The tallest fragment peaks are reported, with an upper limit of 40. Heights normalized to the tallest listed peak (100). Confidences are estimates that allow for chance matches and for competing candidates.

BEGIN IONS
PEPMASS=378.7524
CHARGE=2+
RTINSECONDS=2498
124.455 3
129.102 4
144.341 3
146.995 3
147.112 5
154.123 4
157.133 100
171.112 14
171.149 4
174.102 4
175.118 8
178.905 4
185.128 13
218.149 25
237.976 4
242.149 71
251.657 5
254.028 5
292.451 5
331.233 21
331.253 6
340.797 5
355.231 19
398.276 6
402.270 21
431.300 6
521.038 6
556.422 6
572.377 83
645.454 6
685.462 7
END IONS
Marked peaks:
y1+: 147.11
y2+: 218.15
y3+: 331.23
y4+: 402.27
y6+: 572.38
y7+: 685.46
b2+: 185.13
b3+: 242.15
b4+: 355.23
y1-H2O+: 129.10
a2+: 157.13
int. IG: 171.11
Top candidate: AIGLALAK (98%)
PTMs: none
Formula: C35H65N9O9
Monoisotopic mass: 755.4905 Da
Error: -0.4 ppm
Cleavages seen: 7 of 7
Stretches of unproven order: none

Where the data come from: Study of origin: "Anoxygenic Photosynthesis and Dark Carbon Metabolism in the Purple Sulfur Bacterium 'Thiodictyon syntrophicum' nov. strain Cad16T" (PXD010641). Taxon: Candidatus Thiodictyon syntrophicum str. Cad16. Sample details: strain: Cad16T; genome: GCA_002813775.1; material: cells from in situ dialysis bag culture; medium: autotrophic Pfennig's medium II; setting: Lake Cadagno chemocline, in situ. Enzyme used for proteolysis: trypsin. Instrument and fragmentation method: Q Exactive, HCD.